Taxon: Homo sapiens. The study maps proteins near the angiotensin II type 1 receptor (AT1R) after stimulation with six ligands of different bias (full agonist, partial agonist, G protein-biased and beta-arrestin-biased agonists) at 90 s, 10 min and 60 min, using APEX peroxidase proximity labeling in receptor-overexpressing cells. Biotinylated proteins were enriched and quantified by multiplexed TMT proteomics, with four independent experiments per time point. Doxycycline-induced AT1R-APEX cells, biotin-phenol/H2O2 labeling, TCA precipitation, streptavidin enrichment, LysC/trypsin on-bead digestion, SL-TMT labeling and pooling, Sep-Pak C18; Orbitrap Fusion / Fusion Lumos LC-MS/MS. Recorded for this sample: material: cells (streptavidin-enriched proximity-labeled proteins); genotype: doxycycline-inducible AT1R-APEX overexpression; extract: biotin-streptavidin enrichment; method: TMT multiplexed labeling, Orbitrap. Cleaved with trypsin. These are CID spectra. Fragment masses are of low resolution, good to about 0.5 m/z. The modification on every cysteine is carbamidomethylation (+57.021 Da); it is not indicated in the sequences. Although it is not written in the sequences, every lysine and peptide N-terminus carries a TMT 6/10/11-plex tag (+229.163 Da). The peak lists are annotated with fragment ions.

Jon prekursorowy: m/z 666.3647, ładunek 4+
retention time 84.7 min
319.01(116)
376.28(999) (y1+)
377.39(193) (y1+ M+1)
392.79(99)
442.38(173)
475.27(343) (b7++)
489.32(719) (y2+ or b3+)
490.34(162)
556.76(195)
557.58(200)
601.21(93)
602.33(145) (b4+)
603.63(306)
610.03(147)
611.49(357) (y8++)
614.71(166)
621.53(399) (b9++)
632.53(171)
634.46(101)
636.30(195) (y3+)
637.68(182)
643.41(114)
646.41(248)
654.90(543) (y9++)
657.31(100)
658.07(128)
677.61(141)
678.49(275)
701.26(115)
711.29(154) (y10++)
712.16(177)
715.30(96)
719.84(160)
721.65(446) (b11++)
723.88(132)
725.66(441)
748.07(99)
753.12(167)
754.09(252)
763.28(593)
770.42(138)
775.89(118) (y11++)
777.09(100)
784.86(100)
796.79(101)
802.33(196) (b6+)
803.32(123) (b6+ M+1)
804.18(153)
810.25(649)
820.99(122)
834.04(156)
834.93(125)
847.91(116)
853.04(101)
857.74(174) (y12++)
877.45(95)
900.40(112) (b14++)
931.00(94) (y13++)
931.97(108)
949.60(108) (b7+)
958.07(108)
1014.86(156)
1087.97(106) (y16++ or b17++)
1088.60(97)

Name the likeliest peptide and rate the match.
STAISLFYELSENDLNFIK
Confidence: 99%

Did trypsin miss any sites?
No site was missed.

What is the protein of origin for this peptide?
Elongation factor 2 (EEF2, P13639), residues 72 to 90.

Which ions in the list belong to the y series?
y1, y3, y8, y9, y10, y11, y12 and y13.

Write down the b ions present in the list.
b4, b6, b7, b9, b11 and b14.